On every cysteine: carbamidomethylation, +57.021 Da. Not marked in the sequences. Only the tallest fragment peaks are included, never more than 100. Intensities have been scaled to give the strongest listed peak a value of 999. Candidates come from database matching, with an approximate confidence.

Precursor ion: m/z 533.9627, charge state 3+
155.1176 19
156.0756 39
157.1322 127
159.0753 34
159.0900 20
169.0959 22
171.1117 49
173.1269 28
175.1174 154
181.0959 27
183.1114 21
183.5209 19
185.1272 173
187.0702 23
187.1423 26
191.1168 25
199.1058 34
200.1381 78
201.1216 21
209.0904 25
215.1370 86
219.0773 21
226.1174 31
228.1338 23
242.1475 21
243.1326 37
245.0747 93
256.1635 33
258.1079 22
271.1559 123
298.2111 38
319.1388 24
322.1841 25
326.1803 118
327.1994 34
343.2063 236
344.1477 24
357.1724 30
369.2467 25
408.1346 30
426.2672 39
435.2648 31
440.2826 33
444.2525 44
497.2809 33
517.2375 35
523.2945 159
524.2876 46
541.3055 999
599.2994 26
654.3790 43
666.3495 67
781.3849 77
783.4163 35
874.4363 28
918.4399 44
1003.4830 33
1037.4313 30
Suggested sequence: ALIAAVDEYIPTPAR
How sure: 99%
Close rivals: none close
Modified residues: none; Calculated mass: 1598.8668 Da; Error: -0.3 ppm; Backbone bonds with an ion: 10 of 14; Residues whose order the peaks leave open: A1-L2, V6-D7, Y9-I10, P13-A14
Peak labels: 157.1322 is a2 | 169.0959 is internal PA | 171.1117 is internal AV | 175.1174 is y1 | 181.0959 is internal PT-H2O | 185.1272 is b2 | 199.1058 is internal PT | 242.1475 is internal AAV | 245.0747 is internal DE | 256.1635 is internal IAA | 271.1559 is y5^2 | 298.2111 is b3 | 326.1803 is y3-NH3 | 343.2063 is y3 | 357.1724 is internal AAVD | 369.2467 is b4 | 408.1346 is internal DEY | 440.2826 is b5 | 444.2525 is y4 | 523.2945 is y5-H2O | 541.3055 is y5 | 654.3790 is b7 | 783.4163 is b8

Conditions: The protease used was trypsin. The spectra were recorded on Q Exactive.